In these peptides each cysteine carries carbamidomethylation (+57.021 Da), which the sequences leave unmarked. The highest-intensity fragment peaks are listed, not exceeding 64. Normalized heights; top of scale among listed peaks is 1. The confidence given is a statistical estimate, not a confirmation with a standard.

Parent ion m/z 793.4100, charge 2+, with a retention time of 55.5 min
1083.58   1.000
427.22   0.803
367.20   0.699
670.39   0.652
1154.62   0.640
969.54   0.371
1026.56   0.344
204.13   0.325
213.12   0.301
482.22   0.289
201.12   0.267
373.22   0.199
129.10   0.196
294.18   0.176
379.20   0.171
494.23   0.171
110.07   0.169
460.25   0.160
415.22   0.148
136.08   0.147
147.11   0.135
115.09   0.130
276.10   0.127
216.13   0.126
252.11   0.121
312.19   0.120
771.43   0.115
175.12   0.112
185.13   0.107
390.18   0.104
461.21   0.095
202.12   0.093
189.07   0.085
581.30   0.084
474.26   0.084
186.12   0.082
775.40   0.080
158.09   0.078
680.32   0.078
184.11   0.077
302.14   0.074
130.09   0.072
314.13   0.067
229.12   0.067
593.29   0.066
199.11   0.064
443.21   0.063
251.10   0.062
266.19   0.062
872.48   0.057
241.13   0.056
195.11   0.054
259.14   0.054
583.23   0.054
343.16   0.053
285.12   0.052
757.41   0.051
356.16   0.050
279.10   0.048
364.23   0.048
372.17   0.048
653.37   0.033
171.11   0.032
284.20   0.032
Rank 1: MGSRAGGPTTPLSPTR
Estimated probability: 99%
Modifications: none
Calculated mass: 1584.8042 Da
Precursor mass error: +0.8 ppm
Bonds covered: 12 of 15
Protein: Lamin-B1 (LMNB1, P20700)
Organism: Homo sapiens
Order not fixed by the main ion series: M1-G2, P11-L12, P14-T15
Fragment annotation: 158.09 = y1-NH3 | 175.12 = y1 | 189.07 = b2 | 259.14 = y2-NH3 | 276.10 = b3 | 294.18 = TPL-H2O internal | 312.19 = TPL internal | 373.22 = y3 | 460.25 = y4 | 653.37 = y6-NH3 | 670.39 = y6 | 771.43 = y7 | 872.48 = y8 | 969.54 = y9 | 1026.56 = y10 | 1083.58 = y11 | 1154.62 = y12

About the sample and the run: Sample from Homo sapiens. Peptides were produced with trypsin as the protease. Ions fragmented via HCD.